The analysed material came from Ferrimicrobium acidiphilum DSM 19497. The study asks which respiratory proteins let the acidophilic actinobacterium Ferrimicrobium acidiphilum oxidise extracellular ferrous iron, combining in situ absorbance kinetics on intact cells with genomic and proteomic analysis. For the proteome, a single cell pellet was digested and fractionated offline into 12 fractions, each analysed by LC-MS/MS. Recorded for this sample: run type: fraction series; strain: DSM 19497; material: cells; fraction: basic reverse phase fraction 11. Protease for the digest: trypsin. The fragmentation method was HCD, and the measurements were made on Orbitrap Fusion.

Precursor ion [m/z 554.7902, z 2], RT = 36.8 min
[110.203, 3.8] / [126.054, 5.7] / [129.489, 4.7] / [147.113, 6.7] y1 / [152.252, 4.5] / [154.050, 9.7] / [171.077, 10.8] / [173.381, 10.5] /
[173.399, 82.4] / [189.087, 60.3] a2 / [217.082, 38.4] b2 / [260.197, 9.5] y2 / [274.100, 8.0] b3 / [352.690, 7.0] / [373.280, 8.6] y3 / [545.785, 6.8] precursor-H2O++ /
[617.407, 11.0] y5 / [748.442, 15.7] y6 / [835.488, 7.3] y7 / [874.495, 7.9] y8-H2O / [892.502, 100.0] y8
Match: SEGSMLMLLK - 99%
Share of listed intensity explained: 67%; Cleavages seen: 7 of 9; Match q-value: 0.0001; Order not fixed by the main ion series: S1-E2, L6-M7